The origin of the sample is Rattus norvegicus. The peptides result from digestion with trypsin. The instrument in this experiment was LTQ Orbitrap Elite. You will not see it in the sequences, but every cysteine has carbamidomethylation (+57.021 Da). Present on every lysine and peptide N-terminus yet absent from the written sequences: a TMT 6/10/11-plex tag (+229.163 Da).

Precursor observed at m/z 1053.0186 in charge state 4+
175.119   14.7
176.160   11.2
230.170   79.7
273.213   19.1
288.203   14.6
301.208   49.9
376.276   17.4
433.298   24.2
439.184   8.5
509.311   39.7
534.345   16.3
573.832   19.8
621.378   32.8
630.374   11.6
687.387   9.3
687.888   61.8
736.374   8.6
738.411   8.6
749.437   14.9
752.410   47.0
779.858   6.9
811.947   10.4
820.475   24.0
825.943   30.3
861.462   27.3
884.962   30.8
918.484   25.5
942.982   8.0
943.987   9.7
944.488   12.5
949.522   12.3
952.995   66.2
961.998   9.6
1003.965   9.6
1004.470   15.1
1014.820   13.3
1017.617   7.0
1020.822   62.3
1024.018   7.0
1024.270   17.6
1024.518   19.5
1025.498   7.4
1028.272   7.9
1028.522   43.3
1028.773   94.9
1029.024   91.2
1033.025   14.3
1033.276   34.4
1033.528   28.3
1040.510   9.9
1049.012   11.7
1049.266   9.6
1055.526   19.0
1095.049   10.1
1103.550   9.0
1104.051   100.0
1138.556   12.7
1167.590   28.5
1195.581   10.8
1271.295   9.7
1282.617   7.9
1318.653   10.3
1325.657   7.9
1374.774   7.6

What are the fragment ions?
376.276 = y1 +K, 433.298 = y2 +G, 534.345 = y3 +T, 621.378 = y4 +S, 749.437 = y5 +Q, 820.475 = y6 +A, 949.522 = y7 +E, 1167.590 = y9 +SM, 1282.617 = y10 +D, 884.962 = y12++ +KE, 1055.526 = y15++ +PED, 1104.051 = y16++ +P, 736.374 = y16+++, 301.208 = b1 +A, 1017.617 = b5, 509.311 = b5++, 573.832 = b6++ +E, 630.374 = b7++ +I, 1374.774 = b8 +D, 687.888 = b8++, 752.410 = b9++ +E, 825.943 = b10++ +F, 861.462 = b11++ +A, 918.484 = b12++ +N, 1014.820 = b20+++, 1095.049 = y16-H2O++, 1138.556 = y17-H3PO4++, 1195.581 = y18-H3PO4++, 952.995 = b13-H3PO4++, 273.213 = a1, 1028.522 = prec-H3PO4++++, 439.184 = PPED internal, 230.170 = whole tag, 1028.773 = prec-H3PO4++++ isotope, 1029.024 = prec-H3PO4++++ 2nd isotope

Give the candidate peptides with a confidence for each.
1. APFKDEIDEFANS[Phospho]PPEDKEDSMEAQSTGK, probability 99%

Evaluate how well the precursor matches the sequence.
Compared with the calculated m/z (1053.0153), the error amounts to +3.2 ppm.

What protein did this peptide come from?
Chromodomain-helicase-DNA-binding protein 7 (Chd7, D3ZAP7), residues 1851 to 1879; the same sequence is also encoded elsewhere (other genes: 1).

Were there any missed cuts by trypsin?
2 missed, following K4 and K18.